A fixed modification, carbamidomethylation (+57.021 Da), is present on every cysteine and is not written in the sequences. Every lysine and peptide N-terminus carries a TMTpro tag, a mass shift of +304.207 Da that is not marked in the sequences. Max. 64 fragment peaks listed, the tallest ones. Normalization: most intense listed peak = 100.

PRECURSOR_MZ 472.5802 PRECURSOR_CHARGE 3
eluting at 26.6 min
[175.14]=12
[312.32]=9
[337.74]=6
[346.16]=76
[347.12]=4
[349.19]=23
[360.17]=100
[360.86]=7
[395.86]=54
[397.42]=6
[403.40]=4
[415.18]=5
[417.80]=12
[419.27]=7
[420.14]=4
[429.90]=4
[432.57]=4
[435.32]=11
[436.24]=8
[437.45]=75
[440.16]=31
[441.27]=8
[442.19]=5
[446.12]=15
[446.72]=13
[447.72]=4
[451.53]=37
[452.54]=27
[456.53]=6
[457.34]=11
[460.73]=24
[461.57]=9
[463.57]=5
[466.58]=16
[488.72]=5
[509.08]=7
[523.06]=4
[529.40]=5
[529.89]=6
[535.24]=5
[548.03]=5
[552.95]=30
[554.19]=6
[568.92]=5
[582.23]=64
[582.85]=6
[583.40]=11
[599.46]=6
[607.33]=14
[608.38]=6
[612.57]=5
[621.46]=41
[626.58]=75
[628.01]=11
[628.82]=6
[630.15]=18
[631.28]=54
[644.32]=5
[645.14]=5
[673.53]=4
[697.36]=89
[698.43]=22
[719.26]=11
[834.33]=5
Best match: NYHAWQHR (0.99)
Modifications: only the fixed ones; Precursor mass error: +0.6 ppm; Share of listed intensity explained: 46%; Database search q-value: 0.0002; Protein match: Protein farnesyltransferase/geranylgeranyltransferase type-1 subunit alpha (Fnta, Q61239); Protein positions: 199-206; Protein's organism: Mus musculus; Measured neutral mass: 1414.719 Da
Explained peaks:
ion	m/z
y1	175.14
y2	312.32
y5²⁺	349.19
b3²⁺	360.17
b4²⁺	395.86
y6²⁺	417.80
b1	419.27
y3	440.16
y3 isotope	441.27
precursor-H2O³⁺	466.58
b5²⁺	488.72
b6²⁺	552.95
b2	582.23
b7²⁺	621.46
y5	697.36
y5 isotope	698.43
b3	719.26
y6	834.33

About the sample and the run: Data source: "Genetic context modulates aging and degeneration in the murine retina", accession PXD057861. Source species: Mus musculus. Conditions of this sample: material: retina; mixed conditions: nine mouse strains at 4, 12 and 18 months, both sexes, plus pooled carrier channel. Protease for the digest: trypsin. Recorded with CID fragmentation (instrument: Orbitrap Eclipse). MS2 resolution: low (0.5 m/z tolerance).